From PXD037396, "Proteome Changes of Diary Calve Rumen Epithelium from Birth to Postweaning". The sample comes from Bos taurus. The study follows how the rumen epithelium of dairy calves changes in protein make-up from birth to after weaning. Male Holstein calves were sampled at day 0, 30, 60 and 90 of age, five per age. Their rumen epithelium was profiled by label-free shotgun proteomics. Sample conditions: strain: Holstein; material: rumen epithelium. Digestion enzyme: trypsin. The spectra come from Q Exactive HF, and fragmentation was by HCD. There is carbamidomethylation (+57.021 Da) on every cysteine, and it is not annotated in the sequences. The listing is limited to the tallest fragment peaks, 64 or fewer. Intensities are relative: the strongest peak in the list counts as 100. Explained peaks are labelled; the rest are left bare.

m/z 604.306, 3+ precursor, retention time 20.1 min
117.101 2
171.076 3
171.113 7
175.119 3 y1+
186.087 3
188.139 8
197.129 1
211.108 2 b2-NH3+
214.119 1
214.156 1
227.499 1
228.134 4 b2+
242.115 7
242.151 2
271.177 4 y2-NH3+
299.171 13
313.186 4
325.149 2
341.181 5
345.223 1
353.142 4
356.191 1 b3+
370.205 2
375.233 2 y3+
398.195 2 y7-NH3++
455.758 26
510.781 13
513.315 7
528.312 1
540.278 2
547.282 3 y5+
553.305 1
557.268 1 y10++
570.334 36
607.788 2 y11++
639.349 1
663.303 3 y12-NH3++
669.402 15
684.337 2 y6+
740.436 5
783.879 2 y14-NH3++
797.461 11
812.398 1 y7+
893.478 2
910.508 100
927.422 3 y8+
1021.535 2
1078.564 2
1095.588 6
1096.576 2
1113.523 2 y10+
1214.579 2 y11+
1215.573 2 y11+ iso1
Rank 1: VQQLQTSVDQHGDSLR
How sure: fairly confident
Close rivals: none found
Modifications: none; Theoretical neutral mass: 1809.8969 Da; From protein: KRT4 protein (KRT4, A4IFP2); Neutral mass: 1809.896 Da